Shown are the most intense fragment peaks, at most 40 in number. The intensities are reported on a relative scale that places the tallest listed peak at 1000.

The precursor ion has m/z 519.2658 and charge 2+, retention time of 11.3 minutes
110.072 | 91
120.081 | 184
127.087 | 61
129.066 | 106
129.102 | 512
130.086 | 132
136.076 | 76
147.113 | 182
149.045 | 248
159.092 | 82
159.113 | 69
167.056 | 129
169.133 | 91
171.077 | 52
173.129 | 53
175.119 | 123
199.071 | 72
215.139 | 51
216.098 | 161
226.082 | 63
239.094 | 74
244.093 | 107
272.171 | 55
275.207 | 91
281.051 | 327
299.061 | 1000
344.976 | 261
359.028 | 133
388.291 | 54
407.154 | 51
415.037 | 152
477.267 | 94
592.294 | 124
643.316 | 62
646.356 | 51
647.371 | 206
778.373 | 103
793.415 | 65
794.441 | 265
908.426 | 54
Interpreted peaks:
mz,ion
147.113,y1 +K
275.207,y2 +K
388.291,y3 +I
647.371,y6 +SGD
794.441,y7 +F
244.093,b2 +NE
129.102,y1-18
130.086,y1-17
226.082,b2-18
216.098,a2
407.154,internal FSGD
120.081,immonium F
Peptide candidates: {"NEFSGDIKK": "99%"}
Chemical formula: C45H72N12O16 | Share of listed intensity explained: 34% | Cleavages seen: 5 of 8 | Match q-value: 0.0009 | Source protein: Annexin (LOC409068, A0A7M7LS63) | Residues: 418-426 | Organism: Apis mellifera | Order not shown by the fragments: N1-E2, S4-D6

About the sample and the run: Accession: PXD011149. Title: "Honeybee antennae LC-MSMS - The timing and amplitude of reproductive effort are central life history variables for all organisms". In terms of species, the sample is from Apis mellifera. Digestion enzyme: trypsin. Instrument = Q Exactive.